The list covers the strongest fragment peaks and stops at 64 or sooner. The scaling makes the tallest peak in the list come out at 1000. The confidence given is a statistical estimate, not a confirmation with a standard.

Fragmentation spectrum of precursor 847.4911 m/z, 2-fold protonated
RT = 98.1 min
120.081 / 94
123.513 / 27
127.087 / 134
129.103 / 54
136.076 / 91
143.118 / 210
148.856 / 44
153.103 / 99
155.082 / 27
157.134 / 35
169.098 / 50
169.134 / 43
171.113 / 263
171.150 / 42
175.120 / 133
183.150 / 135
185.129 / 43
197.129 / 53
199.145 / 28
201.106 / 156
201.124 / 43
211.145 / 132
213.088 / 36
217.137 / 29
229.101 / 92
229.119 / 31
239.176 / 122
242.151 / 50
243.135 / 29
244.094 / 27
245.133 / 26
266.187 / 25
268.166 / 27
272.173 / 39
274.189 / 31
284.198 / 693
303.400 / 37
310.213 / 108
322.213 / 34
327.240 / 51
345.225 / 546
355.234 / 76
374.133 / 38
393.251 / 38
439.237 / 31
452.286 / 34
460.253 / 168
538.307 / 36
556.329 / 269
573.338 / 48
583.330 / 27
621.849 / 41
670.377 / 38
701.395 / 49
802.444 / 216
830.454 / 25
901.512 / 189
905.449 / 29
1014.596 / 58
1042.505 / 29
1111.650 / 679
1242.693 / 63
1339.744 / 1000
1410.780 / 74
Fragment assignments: y1 175.120, y3 345.225, y4 460.253, y5 573.338, y6 701.395, y7 802.444, y8 901.512, y9 1014.596, y10 1111.650, y10++ 556.329, y11 1242.693, y11++ 621.849, y12 1339.744, y12++ 670.377, y13 1410.780, b2 171.113, b3 284.198, b4 355.234, b5 452.286, b6 583.330, b2-H2O 153.103, b3-H2O 266.187, a2 143.118, a4 327.240, int LA-CO 157.134, int AP 169.098, int PI-CO 183.150, int LA 185.129, int PM-CO 201.106, int VT 201.124, int PI 211.145, int PM 229.101, int LD 229.119, int QL 242.151, int PIV 310.213, int PMPI 439.237, int PMPIV 538.307
Likeliest peptide: GILAPMPIVTQLDGLR
P(correct): 50%
Not ruled out: GLLAPMPIVTQLDGLR, 50%
Observed mass: 1692.968 Da

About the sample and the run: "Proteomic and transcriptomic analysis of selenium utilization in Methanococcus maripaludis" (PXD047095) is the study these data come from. The sample under study is from Methanococcus maripaludis. The study asks which genes and proteins of the methanogenic archaeon Methanococcus maripaludis respond to selenium supply. Five replicate cultures grown with selenite (culture 0) were serially passaged eight times in selenium-free medium (cultures 1 to 8), and the proteome and transcriptome of selenium-adequate and selenium-depleted cells were compared. Selenium sources and putative transporter mutants were further tested with a reporter strain. Cleavage enzyme: trypsin. Spectra from Q Exactive, fragmentation method HCD.